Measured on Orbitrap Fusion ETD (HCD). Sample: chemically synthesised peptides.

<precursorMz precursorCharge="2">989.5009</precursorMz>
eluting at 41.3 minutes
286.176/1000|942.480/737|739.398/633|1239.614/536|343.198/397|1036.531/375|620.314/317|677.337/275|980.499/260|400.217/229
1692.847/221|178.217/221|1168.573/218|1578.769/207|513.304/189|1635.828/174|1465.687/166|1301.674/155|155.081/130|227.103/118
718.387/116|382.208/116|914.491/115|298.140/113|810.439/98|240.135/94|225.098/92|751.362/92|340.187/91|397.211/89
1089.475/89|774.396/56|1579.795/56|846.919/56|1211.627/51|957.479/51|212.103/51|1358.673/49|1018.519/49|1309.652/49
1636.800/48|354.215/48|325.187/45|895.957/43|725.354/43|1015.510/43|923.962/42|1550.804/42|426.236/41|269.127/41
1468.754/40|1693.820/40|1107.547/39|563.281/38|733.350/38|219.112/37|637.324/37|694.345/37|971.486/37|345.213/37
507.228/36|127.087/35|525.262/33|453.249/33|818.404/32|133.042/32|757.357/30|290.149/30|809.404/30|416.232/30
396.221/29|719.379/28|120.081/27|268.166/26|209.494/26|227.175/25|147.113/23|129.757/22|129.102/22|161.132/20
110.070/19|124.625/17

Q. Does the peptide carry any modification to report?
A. No reportable modification.

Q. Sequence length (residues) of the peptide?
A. It has 21 residues.

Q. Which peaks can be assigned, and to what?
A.
mz,ion
286.176,y3 +PGL
343.198,y4 +G
400.217,y5 +G
513.304,y6 +L
739.398,y8 +PE
810.439,y9 +A
1036.531,y11 +PE
1107.547,y12 +A
1301.674,y14 +PP
1358.673,y15 +G
225.098,b2 +SH
507.228,b5 +PQG
620.314,b6 +L
677.337,b7 +G
774.396,b8 +P
942.480,b10 +PA
1168.573,b12 +PE
1239.614,b13 +A
1465.687,b15 +PE
733.350,b15++
1578.769,b16 +L
1635.828,b17 +G
818.404,b17++
1692.847,b18 +G
846.919,b18++
923.962,b20++ +PG
268.166,y3-H2O
325.187,y4-H2O
1018.519,y11-H2O
757.357,b8-NH3
809.404,b17-H2O++
914.491,a10
1211.627,a13
1550.804,a16
980.499,prec-H2O++
127.087,int GP-CO
155.081,int GP
212.103,int GGP
227.103,int PE
269.127,int GGPG
298.140,int APE
340.187,int PEL
396.221,int PQGL
397.211,int PELG
453.249,int PQGLG
563.281,int PPAPEA
637.324,int PEAPEL
110.070,imm. H
1579.795,b16 iso1

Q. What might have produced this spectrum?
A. SHPQGLGPPAPEAPELGGPGL
Confidence in the match: 90%
Could also be: none found